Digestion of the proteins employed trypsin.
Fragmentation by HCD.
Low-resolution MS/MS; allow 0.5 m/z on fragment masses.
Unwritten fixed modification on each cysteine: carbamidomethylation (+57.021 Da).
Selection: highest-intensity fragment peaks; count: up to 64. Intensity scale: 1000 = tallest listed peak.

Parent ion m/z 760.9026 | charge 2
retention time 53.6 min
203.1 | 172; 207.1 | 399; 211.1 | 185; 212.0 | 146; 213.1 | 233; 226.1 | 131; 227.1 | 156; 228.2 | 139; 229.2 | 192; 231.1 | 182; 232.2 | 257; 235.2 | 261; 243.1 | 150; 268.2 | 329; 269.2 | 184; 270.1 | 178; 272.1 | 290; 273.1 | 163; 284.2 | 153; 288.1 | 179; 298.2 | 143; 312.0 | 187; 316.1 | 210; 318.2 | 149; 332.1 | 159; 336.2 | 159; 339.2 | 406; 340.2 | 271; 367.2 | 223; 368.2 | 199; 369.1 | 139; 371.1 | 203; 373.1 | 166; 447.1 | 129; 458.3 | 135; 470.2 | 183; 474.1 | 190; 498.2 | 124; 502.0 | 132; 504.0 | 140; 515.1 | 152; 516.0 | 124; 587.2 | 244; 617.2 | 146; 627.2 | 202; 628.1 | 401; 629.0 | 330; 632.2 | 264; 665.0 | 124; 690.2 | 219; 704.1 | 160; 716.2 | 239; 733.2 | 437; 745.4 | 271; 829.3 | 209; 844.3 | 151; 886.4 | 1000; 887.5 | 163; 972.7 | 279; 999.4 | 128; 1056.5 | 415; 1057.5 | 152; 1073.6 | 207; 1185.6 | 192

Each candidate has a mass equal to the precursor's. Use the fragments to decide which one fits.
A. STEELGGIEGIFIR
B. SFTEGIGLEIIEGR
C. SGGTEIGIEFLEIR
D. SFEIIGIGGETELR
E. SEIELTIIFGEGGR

Select B (SFTEGIGLEIIEGR). Looking at matched b and y ions, we get 4 for A, 11 for B, 2 for C, 3 for D and 2 for E.

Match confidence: 99%
Assignments: 207.1 = a2, 232.2 = y2, 235.2 = b2, 318.2 = b3-H2O, 336.2 = b3, 447.1 = b4-H2O, 474.1 = y4, 504.0 = b5-H2O, 587.2 = y5, 617.2 = b6-H2O, 716.2 = y6, 829.3 = y7, 886.4 = y8, 887.5 = y8 M+1, 999.4 = y9, 1056.5 = y10, 1057.5 = y10 M+1, 1185.6 = y11